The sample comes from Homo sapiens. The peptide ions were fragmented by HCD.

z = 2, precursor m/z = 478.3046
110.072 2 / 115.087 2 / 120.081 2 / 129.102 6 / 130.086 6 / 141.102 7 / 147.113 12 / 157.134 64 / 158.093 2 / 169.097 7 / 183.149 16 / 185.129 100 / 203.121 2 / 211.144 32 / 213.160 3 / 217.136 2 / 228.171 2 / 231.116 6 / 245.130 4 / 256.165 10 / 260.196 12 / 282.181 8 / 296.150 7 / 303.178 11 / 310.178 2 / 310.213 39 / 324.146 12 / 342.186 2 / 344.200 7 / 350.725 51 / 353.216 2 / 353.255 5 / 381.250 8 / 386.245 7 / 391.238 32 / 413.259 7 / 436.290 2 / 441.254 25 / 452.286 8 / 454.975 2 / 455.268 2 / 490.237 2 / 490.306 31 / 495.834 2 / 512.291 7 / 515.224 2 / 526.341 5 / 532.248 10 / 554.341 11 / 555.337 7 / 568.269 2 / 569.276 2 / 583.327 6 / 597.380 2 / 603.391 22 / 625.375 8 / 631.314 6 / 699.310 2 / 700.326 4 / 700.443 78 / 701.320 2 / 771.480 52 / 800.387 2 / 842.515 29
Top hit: LAAPLVMLK
Certainty: firm
Modifications: none
Error: +1.1 ppm
Observed mass: 954.595 Da
Order not shown by the fragments: none
What each peak is:
147.113  y_1 +K
260.196  y_2 +L
391.238  y_3 +M
490.306  y_4 +V
603.391  y_5 +L
700.443  y_6 +P
350.725  y_6²⁺
771.480  y_7 +A
386.245  y_7²⁺
842.515  y_8 +A
185.129  b_2 +LA
256.165  b_3 +A
353.216  b_4 +P
129.102  y_1-H2O
130.086  y_1-NH3
157.134  a_2
228.171  a_3
141.102  int. AP-CO
169.097  int. AP
183.149  int. PL-CO
203.121  int. VM-CO
211.144  int. PL
213.160  int. LV
217.136  int. ML-CO
231.116  int. VM
245.130  int. ML
282.181  int. APL
310.213  int. PLV
344.200  int. LVM
381.250  int. APLV
441.254  int. PLVM
554.341  int. PLVML